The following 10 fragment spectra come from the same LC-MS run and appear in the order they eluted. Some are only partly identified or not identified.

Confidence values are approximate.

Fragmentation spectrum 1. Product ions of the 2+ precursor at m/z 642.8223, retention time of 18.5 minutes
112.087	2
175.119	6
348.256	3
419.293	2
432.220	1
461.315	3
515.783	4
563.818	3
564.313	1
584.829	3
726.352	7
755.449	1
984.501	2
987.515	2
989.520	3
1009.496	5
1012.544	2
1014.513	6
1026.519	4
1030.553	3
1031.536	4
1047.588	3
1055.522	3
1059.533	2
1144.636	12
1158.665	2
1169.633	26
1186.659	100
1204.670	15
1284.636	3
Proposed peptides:
1. (tmtpro)-RPQS(ph)QER	probable, 90%
Molecular formula: C43[13C]7H87N16[15N]2O19P
Matched intensity: 11%
Bonds covered: 3 of 6
Order not shown by the fragments: P2-S4, Q5-E6
Annotation: imm. R-NH3 112.09, y1 175.12, y3 432.22, b1 461.32, y6-H3PO4 726.35, b4-H3PO4 755.45, b6-H3PO4 1012.54, p 1284.64

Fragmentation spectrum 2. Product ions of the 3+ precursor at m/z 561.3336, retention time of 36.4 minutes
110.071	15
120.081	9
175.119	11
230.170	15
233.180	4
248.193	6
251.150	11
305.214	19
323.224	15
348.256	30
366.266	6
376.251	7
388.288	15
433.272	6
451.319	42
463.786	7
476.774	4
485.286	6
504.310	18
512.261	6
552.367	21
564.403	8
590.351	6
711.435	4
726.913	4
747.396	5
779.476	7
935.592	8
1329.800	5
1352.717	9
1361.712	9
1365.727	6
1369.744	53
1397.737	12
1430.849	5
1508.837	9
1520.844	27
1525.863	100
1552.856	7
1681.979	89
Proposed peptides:
1. (tmtpro)-AQQDK(tmtpro)LNTR	probable, 90%
Molecular formula: C59[13C]14H126N18[15N]4O22
Matched intensity: 31%
Bonds covered: 5 of 8
Order not shown by the fragments: Q3-D4, L6-T8
Annotation: y1 175.12, intact tag 305.21, a1 348.26, b1 376.25, y4-H2O 485.29, b2 504.31, b5 2+ 590.35, b4 747.40, y5 935.59, p 1681.98

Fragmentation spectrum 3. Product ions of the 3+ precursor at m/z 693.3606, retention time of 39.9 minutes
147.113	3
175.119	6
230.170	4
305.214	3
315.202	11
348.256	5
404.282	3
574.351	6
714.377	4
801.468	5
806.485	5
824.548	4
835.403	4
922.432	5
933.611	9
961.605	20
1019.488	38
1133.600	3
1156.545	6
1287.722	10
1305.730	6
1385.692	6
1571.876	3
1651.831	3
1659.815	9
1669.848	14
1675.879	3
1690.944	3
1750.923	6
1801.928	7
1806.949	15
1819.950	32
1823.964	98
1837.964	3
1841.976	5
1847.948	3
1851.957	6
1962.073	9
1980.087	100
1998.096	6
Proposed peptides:
1. (tmtpro)-SK(tmtpro)HPSGSNVS(ph)FSR	uncertain, 50%
2. (tmtpro)-SK(tmtpro)HPSGS(ph)NVSFSR	outside chance, 35%
3. (tmtpro)-SK(tmtpro)HPSGSNVSFS(ph)R	outside chance, 10%
Annotation for the leading candidate: y1 175.12, intact tag 305.21, b2 824.55, y8-H3PO4 835.40, y9-H3PO4 922.43, a3 933.61, b3 961.61, y10-H3PO4 1019.49, y11-H3PO4 1156.55, b10-H3PO4 1571.88, b10-H2O 1651.83, b10 1669.85

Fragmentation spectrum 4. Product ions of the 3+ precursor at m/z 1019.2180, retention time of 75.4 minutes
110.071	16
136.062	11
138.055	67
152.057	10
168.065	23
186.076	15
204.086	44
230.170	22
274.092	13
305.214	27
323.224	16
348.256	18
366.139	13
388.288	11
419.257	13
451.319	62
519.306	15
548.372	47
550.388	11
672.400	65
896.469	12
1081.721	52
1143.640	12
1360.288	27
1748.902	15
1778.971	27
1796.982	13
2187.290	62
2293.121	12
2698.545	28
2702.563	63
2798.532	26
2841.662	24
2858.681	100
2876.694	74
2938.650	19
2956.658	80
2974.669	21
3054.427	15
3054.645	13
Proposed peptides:
1. (tmtpro)-NLGT(ph)PTSSTPRPSIT(ph)PTK(tmtpro)K(tmtpro)	outside chance, 25%
2. (tmtpro)-NLGT(ph)PTSST(ph)PRPSITPTK(tmtpro)K(tmtpro)	outside chance, 10%
3. (tmtpro)-NLGT(ph)PTSS(ph)TPRPSITPTK(tmtpro)K(tmtpro)	outside chance, 5%
4. (tmtpro)-NLGT(ph)PTSSTPRPS(ph)ITPTK(tmtpro)K(tmtpro)	outside chance, 5%
Annotation for the leading candidate: intact tag 305.21, b1 419.26, y1 451.32, b4-H3PO4 672.40, y4 1081.72, y15 2+ 1143.64

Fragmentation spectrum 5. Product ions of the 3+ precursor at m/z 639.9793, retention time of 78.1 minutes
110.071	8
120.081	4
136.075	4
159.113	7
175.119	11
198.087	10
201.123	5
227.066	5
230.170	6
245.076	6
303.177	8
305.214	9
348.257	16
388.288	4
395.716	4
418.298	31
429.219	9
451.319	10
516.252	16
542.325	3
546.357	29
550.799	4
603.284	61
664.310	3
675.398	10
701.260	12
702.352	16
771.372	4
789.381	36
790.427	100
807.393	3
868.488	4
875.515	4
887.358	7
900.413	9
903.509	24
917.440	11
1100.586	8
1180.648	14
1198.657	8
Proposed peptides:
1. (tmtpro)-LQEDLQSVSSGS(ph)QR	probable, 90%
2. (tmtpro)-LQEDLQSVSS(ph)GSQR	outside chance, 5%
Molecular formula: C69[13C]7H130N21[15N]2O32P
Matched intensity: 76%
Bonds covered: 9 of 13
Order not shown by the fragments: S7-V8, S9-S12
Annotation for the leading candidate: y1 175.12, int ED-H2O 227.07, int ED 245.08, y2 303.18, intact tag 305.21, b1 418.30, y4-H3PO4 429.22, y5-H3PO4 516.25, b2 546.36, y6-H3PO4 603.28, b3 675.40, y6 701.26, y7-H3PO4 702.35, y8-H3PO4 789.38, b4 790.43, a5 875.52, y8 887.36, b5 903.51, y9-H3PO4 917.44, b7-H2O 1100.59

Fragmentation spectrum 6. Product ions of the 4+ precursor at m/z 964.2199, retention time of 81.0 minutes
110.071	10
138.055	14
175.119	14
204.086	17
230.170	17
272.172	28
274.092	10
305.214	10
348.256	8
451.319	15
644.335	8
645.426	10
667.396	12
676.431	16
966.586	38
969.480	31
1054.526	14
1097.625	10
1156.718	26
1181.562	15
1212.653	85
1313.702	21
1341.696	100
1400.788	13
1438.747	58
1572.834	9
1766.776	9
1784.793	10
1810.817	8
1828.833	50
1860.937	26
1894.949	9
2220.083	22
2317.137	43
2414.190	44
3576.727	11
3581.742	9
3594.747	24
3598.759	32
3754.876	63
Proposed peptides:
1. (tmtpro)-K(tmtpro)NDMDEPPPFDYGS(ph)GDEDGK(tmtpro)SEK(tmtpro)	secure, 98%
Molecular formula: C139[13C]28H258N31[15N]8O59PS
Matched intensity: 42%
Bonds covered: 11 of 22
Order not shown by the fragments: K1-D3, P8-D11, Y12-S14, G15-D16, E17-D18, G19-K20, S21-E22
Annotation: intact tag 305.21, y1 451.32, y3 667.40, b3 966.59, b4 1097.63, y5 1156.72, b5 1212.65, a6 1313.70, b6 1341.70, y7 1400.79, b7 1438.75, y9 1572.83, b11 1894.95

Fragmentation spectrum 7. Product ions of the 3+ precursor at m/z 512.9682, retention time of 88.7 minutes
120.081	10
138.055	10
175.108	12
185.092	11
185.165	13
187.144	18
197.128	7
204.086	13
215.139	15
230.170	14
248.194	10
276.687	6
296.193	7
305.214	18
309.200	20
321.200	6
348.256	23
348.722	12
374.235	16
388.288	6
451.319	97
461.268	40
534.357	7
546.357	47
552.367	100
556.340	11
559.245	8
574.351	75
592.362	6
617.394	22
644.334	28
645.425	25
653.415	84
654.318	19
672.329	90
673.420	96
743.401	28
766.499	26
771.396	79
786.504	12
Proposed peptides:
1. (tmtpro)-S(ph)SLVITTK(tmtpro)	probable, 95%
Molecular formula: C53[13C]14H120N11[15N]4O22P
Matched intensity: 74%
Bonds covered: 6 of 7
Order not shown by the fragments: S1-S2
Annotation: int IT-CO 187.14, int IT-H2O 197.13, int IT 215.14, y2 2+ 276.69, intact tag 305.21, y1 451.32, b2-H3PO4 461.27, y2-H2O 534.36, y2 552.37, b2 559.25, b3-H3PO4 574.35, a3 644.33, y3 653.42, b3-H2O 654.32, b3 672.33, b4-H3PO4 673.42, a4 743.40, y4 766.50, b4 771.40, b5-H3PO4 786.50

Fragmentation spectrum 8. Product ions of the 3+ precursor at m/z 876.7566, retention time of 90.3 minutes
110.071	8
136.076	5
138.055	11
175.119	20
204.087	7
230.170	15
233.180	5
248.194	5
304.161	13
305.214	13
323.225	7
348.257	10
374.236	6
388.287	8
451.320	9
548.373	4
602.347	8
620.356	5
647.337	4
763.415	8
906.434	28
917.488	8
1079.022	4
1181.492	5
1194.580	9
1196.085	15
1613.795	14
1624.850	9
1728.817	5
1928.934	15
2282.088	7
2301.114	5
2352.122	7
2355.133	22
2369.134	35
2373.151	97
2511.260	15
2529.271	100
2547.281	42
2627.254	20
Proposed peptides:
1. (tmtpro)-S(ph)LDSLDK(tmtpro)C(cam)DMQTLEER	probable, 95%
2. (tmtpro)-SLDS(ph)LDK(tmtpro)C(cam)DMQTLEER	outside chance, 5%
Molecular formula: C93[13C]14H181N24[15N]4O41PS2
Matched intensity: 23%
Bonds covered: 9 of 15
Order not shown by the fragments: L2-D3, S4-L5, C8-D9, M10-Q11, T12-E14
Annotation for the leading candidate: y1 175.12, y2 304.16, intact tag 305.21, b3-H3PO4 602.35, y5 647.34, y7 906.43, b6-H3PO4 917.49, y15 2+ 1079.02, y9 1181.49, y10 1613.80, b9-H3PO4 1624.85, y11 1728.82, y13 1928.93

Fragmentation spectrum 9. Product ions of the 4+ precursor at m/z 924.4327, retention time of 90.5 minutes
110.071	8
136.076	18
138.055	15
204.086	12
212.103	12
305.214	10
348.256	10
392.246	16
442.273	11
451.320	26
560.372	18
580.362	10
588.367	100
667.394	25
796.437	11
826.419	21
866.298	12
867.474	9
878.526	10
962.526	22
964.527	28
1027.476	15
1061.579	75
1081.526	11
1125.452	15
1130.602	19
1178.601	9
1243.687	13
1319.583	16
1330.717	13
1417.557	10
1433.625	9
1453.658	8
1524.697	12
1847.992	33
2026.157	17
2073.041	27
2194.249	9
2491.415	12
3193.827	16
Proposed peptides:
1. (tmtpro)-SPVPNYSEC(cam)DAPGNSNSSVSIS(ph)PPAESEK(tmtpro)	secure, 98%
Molecular formula: C140[13C]14H243N36[15N]4O60PS
Matched intensity: 65%
Bonds covered: 13 of 28
Order not shown by the fragments: P2-V3, P4-Y6, S7-E8, C9-D10, P12-S22
Annotation: imm. Y 136.08, int PN 212.10, intact tag 305.21, b1 392.25, y1 451.32, a3 560.37, y2 580.36, b3 588.37, y3 667.39, y4 796.44, y5 867.47, b6 962.53, y6 964.53, y7 1061.58, y8-H3PO4 1130.60, b8 1178.60, y9-H3PO4 1243.69, y10-H3PO4 1330.72, b10 1453.66, b11 1524.70, y18-H3PO4 2073.04

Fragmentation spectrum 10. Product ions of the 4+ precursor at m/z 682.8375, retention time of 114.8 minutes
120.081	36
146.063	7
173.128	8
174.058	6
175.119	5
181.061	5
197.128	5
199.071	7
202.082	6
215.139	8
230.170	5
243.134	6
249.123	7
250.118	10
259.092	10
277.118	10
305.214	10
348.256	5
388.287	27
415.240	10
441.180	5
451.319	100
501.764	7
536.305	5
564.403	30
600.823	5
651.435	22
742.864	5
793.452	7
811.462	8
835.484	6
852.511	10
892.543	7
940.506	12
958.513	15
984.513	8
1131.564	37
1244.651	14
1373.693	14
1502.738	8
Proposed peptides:
1. (ac)-MES(ph)PTK(tmtpro)EIEEFESNSLK(tmtpro)	probable, 85%
2. (ac)-MESPT(ph)K(tmtpro)EIEEFESNSLK(tmtpro)	outside chance, 10%
Molecular formula: C103[13C]14H189N22[15N]4O43PS
Matched intensity: 68%
Bonds covered: 5 of 16
Order not shown by the fragments: E2-E12, S13-N14
Annotation for the leading candidate: imm. F 120.08, a1 146.06, b1 174.06, int SN 202.08, int EI-CO 215.14, int EI 243.13, int EF-CO 249.12, int EE 259.09, int EF 277.12, intact tag 305.21, y1 451.32, b6-H3PO4 2+ 501.76, y2 564.40, y3 651.44, y5-NH3 835.48, y5 852.51, b7-H3PO4 1131.56, b8-H3PO4 1244.65, b9-H3PO4 1373.69, b10-H3PO4 1502.74

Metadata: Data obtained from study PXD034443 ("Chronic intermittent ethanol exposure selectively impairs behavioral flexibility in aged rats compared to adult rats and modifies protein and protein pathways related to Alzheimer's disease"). The sample derives from Rattus norvegicus. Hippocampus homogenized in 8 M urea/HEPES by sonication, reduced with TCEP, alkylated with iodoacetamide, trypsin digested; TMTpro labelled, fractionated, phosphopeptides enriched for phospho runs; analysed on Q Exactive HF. Conditions of this sample: material: hippocampus; time: aged (70 weeks old at start); extract: phosphopeptide enrichment; tmt mix: ethanol gavage and water gavage rats; fraction: 5. The protease here was trypsin. Instrument for these spectra: Q Exactive HF.